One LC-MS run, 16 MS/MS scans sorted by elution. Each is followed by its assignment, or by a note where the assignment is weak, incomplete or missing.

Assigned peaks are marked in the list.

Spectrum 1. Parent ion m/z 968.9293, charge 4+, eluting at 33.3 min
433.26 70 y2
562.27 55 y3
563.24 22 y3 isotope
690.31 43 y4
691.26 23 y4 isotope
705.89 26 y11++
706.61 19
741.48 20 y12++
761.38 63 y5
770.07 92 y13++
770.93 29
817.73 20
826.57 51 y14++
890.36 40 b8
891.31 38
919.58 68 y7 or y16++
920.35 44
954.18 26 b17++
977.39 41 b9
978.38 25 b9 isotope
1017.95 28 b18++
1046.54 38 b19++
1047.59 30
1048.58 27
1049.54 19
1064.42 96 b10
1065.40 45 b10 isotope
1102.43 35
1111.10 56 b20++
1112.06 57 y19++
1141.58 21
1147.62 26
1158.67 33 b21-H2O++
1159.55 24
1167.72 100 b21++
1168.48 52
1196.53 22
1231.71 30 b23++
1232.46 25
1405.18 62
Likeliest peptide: (tmt)-EGGGDSSASSPTEEEQEQGEIGAC(cam)SDEGTAQEGK(tmt) at M+1
Assignment confidence: 90%
Theoretical neutral mass: 3870.6863 Da | Backbone bonds with an ion: 15 of 33 | Observed mass: 3871.688 Da (M+1 peak) | Stretches of unproven order: E1-A8, P11-E15, Q16-E17, C24-T29, G33-K34

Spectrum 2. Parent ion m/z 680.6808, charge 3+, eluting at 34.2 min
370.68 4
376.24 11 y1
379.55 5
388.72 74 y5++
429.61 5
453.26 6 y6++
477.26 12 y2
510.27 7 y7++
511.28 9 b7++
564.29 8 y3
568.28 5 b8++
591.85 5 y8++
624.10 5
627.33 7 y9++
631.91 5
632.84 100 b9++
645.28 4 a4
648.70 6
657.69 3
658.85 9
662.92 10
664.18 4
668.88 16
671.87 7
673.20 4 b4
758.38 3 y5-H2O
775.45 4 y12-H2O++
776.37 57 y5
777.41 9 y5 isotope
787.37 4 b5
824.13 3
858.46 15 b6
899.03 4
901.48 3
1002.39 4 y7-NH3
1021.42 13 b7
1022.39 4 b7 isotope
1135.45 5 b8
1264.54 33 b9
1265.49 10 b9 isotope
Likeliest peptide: (tmt)-QDSINAYNEPN(deam)STK(tmt)
Assignment confidence: 95%
Theoretical neutral mass: 2039.0213 Da | Backbone bonds with an ion: 9 of 13 | Observed mass: 2039.021 Da | Stretches of unproven order: Q1-I4, P10-N11

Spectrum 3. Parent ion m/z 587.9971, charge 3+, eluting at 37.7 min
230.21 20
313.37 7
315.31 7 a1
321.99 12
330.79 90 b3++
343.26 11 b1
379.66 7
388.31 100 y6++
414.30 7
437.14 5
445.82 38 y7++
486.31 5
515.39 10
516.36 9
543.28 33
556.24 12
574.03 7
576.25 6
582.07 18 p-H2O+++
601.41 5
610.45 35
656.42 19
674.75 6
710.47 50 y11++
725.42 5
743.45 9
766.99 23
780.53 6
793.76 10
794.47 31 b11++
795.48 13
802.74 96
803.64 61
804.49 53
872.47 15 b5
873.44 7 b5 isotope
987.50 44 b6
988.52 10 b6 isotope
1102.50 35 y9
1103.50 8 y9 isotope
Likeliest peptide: (tmt)-LWMVLN(deam)TVM(ox)PRR
Assignment confidence: 98%
Theoretical neutral mass: 1760.9633 Da | Backbone bonds with an ion: 5 of 11 | Observed mass: 1760.969 Da | Stretches of unproven order: W2-M3, V4-L5, T7-R11

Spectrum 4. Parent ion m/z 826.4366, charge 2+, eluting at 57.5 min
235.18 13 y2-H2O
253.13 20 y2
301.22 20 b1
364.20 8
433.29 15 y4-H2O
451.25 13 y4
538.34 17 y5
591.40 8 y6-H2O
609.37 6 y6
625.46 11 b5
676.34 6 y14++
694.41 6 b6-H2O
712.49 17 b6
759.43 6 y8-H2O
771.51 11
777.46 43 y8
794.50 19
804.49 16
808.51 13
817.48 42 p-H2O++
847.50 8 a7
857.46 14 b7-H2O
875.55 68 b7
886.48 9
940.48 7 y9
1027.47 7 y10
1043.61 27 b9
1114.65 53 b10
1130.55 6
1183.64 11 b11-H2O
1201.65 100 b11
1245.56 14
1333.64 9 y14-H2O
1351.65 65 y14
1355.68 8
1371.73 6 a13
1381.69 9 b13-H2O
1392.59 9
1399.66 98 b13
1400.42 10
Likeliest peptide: (tmt)-APGGLSYPAASPTPH
Assignment confidence: 99%
Theoretical neutral mass: 1650.8569 Da | Backbone bonds with an ion: 8 of 14 | Observed mass: 1650.859 Da | Stretches of unproven order: P2-L5, P8-A9, P12-T13, P14-H15

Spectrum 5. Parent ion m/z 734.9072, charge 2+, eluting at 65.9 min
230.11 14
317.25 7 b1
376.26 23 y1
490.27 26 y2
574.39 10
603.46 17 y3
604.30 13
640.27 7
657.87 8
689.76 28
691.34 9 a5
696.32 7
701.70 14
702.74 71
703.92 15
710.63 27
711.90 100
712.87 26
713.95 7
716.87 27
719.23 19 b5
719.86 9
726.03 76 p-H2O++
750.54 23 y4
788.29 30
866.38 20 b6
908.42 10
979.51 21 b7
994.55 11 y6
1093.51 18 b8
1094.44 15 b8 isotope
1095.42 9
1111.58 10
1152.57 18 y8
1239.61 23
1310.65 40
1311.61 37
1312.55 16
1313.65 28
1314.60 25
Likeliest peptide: (tmt)-SGTS(fo)EFLNK(tmt)
Assignment confidence: 85%
Theoretical neutral mass: 1467.7975 Da | Backbone bonds with an ion: 6 of 8 | Observed mass: 1467.800 Da | Stretches of unproven order: G2-T3, S4-E5

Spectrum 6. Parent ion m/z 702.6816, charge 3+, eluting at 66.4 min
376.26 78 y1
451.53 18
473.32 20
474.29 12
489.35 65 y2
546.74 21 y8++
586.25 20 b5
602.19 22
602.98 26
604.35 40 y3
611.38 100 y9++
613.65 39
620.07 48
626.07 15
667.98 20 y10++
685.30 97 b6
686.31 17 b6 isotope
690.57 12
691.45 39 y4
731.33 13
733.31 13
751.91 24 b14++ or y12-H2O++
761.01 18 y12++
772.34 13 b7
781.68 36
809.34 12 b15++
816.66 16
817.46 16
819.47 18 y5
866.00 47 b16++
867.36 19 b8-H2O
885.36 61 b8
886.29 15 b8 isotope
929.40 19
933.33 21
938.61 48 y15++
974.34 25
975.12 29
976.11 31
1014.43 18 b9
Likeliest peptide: TEPEEVSIEDSAQSDLK(tmt)
Assignment confidence: 99%
Theoretical neutral mass: 2105.0215 Da | Backbone bonds with an ion: 11 of 16 | Observed mass: 2105.023 Da | Stretches of unproven order: T1-E2, P3-E5, D10-A12

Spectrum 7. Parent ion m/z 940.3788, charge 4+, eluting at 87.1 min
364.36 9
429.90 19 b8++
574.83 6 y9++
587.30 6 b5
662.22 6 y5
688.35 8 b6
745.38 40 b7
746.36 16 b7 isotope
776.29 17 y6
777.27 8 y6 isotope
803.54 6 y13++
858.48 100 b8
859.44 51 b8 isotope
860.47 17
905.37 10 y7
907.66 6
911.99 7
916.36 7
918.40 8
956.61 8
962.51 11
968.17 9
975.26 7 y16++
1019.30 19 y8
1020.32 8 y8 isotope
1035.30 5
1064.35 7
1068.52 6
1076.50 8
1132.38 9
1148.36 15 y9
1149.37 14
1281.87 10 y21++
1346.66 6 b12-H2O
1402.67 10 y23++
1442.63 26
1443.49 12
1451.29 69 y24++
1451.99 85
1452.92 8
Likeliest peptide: (tmt)-GASAATGIPLES(ph)DEDSNDNDNDIENENC(cam)MHTN
Assignment confidence: 45%
Lower-ranked matches: (tmt)-GASAATGIPLESDEDS(ph)NDNDNDIENENC(cam)MHTN (confidence 40%)
Observed mass: 3757.486 Da

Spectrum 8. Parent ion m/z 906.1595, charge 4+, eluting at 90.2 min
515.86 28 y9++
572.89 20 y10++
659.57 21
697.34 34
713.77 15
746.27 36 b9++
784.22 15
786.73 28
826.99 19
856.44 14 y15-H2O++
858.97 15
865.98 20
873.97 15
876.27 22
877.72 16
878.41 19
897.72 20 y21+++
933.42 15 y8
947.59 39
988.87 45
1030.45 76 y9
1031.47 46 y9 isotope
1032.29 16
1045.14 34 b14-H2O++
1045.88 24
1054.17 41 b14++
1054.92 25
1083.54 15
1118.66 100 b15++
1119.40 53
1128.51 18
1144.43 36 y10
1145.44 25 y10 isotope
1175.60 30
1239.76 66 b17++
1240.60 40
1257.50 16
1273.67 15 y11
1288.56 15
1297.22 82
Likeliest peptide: (tmt)-DNDDDQSDK(tmt)GTY(ph)TIELENPNSEEVEAR
Assignment confidence: 40%
Lower-ranked matches: (tmt)-DNDDDQS(ph)DK(tmt)GTYTIELENPNSEEVEAR (confidence 20%); (tmt)-DNDDDQSDK(tmt)GTYT(ph)IELENPNSEEVEAR (confidence 15%); (tmt)-DNDDDQSDK(tmt)GT(ph)YTIELENPNSEEVEAR (confidence 10%)
Observed mass: 3620.609 Da

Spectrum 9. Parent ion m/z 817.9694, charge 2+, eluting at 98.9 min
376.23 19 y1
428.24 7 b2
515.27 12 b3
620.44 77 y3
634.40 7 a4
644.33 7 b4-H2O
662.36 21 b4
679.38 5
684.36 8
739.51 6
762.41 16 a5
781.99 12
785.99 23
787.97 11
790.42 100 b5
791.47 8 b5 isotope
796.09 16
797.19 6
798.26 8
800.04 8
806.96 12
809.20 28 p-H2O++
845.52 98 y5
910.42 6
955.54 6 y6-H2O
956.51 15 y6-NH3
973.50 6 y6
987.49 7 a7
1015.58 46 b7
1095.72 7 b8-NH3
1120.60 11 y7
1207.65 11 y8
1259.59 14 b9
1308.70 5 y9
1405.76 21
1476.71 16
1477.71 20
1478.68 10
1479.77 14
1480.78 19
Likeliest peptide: (tmt)-PTSFQPQPFK(tmt)
Assignment confidence: 99%
Theoretical neutral mass: 1633.9234 Da | Backbone bonds with an ion: 7 of 9 | Observed mass: 1633.924 Da | Stretches of unproven order: P6-Q7, P8-F9

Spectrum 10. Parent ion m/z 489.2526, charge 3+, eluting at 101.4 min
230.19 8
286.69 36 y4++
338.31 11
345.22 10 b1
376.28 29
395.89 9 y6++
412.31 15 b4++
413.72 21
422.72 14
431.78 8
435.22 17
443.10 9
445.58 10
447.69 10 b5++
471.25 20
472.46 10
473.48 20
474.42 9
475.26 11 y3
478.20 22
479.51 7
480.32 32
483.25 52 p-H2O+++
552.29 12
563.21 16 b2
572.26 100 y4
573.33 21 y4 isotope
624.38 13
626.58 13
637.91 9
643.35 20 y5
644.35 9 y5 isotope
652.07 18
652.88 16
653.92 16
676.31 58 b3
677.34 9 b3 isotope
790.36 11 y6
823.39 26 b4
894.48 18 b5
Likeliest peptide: (tmt)-DW(diox)LFAPHYR
Assignment confidence: 90%
Theoretical neutral mass: 1464.7353 Da | Backbone bonds with an ion: 6 of 8 | Observed mass: 1464.736 Da | Stretches of unproven order: H7-R9

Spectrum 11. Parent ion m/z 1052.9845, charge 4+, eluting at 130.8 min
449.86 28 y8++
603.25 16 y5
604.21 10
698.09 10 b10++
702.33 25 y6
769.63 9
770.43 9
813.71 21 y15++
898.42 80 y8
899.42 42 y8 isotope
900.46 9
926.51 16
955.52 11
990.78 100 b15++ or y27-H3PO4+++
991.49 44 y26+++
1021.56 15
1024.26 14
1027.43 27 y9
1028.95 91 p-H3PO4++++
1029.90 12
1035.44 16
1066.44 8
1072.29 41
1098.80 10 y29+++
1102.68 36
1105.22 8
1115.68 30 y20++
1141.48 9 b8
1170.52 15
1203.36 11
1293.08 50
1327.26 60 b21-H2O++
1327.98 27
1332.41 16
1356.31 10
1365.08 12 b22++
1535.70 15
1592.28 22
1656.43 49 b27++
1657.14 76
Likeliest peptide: (tmt)-ELEGQEPEPRPTEEEPGS(ph)PWSGPDELEPVVQDGQR
Assignment confidence: 65%
Lower-ranked matches: (tmt)-ELEGQEPEPRPTEEEPGSPWS(ph)GPDELEPVVQDGQR (confidence 10%)
Observed mass: 4207.909 Da

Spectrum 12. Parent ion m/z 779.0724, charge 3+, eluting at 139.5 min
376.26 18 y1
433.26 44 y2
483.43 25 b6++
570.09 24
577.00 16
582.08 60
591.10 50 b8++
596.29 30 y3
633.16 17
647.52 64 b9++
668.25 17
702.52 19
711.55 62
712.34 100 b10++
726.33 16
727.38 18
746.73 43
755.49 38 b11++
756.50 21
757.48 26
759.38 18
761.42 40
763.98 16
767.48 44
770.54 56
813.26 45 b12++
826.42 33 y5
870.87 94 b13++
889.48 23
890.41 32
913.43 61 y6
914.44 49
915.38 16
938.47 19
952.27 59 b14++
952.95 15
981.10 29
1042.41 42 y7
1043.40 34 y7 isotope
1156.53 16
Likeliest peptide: (tmt)-WLHGLESQIQ(deam)SDDYGK(tmt)
Assignment confidence: 85%
Lower-ranked matches: (tmt)-WLHGLESQ(deam)IQSDDYGK(tmt) (confidence 10%)
Theoretical neutral mass: 2334.1898 Da | Backbone bonds with an ion: 9 of 15 | Observed mass: 2334.195 Da | Stretches of unproven order: W1-E6, S7-Q8

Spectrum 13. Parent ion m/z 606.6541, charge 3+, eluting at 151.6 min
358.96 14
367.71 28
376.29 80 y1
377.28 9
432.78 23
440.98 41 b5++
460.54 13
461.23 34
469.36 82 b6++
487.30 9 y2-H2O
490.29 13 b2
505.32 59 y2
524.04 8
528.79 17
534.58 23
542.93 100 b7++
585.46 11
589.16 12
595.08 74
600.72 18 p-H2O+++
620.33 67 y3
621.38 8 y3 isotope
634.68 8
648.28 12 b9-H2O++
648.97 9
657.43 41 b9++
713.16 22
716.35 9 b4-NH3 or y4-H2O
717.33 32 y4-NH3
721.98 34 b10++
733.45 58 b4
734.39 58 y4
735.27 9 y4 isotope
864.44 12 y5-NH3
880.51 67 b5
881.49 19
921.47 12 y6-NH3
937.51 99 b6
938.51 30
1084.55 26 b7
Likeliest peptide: (tmt)-FIDQFGFNDEK(tmt)
Assignment confidence: 99%
Theoretical neutral mass: 1816.9401 Da | Backbone bonds with an ion: 8 of 10 | Observed mass: 1816.940 Da | Stretches of unproven order: F1-I2, D3-Q4

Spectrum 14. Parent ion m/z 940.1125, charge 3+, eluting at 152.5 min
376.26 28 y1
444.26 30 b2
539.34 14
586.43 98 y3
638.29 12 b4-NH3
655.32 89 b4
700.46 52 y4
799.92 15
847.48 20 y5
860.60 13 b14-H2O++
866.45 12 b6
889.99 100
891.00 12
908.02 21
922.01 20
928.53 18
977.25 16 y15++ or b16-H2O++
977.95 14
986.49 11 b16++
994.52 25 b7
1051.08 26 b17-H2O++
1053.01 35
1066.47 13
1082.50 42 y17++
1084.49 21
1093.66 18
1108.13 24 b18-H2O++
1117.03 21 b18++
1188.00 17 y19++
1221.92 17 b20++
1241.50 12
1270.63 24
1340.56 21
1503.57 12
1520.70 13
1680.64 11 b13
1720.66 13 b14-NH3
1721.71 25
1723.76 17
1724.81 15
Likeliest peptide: (tmt)-DVPNPNQD(-h2o)DDDDEGFSFNPLK(tmt)
Assignment confidence: 5%
Lower-ranked matches: (tmt)-DVPNPNQDDDD(-h2o)DEGFSFNPLK(tmt) (confidence 5%); (tmt)-DVPNPNQDD(-h2o)DDDEGFSFNPLK(tmt) (confidence 5%); (tmt)-DVPNPNQDDD(-h2o)DDEGFSFNPLK(tmt) (confidence 5%)
Observed mass: 2817.316 Da

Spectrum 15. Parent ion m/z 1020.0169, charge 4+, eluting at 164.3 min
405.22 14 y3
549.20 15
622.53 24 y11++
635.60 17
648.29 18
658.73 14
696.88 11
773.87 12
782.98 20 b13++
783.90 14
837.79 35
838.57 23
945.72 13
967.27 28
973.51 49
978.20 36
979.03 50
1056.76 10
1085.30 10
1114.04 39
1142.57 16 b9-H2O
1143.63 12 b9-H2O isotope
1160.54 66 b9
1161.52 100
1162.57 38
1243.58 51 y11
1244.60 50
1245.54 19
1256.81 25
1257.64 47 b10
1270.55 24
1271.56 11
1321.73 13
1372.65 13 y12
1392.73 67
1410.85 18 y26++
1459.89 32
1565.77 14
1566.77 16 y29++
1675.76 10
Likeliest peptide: (tmt)-ALDEVTSSQPPPLPPPPPPAQ(deam)ETQEPSPILDSEETR
Assignment confidence: 20%
Lower-ranked matches: (tmt)-ALDEVTSSQPPPLPPPPPPAQETQ(deam)EPSPILDSEETR (confidence 15%); (tmt)-ALDEVTSSQ(deam)PPPLPPPPPPAQETQEPSPILDSEETR (confidence 10%); (tmt)-ALDEVTSSQPPPLPPPPPPAQETQEPSPILDSEETR at M+1 (confidence 5%)
Observed mass: 4076.038 Da

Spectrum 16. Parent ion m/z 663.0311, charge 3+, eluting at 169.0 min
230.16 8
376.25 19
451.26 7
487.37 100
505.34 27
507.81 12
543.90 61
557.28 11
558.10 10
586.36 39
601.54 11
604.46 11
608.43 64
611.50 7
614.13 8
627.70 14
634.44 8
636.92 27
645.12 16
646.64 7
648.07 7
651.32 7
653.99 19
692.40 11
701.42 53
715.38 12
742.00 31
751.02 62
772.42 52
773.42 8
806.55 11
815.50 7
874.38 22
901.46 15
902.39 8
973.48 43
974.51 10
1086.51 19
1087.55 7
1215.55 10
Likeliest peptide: no confident match
Observed mass: 1986.071 Da

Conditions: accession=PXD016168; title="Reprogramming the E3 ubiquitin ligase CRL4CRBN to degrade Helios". The sample comes from Homo sapiens. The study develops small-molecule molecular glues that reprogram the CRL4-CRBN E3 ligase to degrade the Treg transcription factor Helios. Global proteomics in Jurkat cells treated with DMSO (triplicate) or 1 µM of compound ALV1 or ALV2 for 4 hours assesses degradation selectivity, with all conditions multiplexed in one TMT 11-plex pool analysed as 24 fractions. Recorded for this sample: run type: fraction series; strain: Jurkat; material: cells; health: T-cell acute lymphoblastic leukemia cell line; time: 4 hours; tmt channels: vehicle (DMSO) x3, ALV1 1 µM, ALV2 1 µM; fraction: 1. Digest: trypsin. For these measurements the instrument was Orbitrap Fusion Lumos and fragmentation was done by CID. Fragment m/z values are accurate only to about 0.5.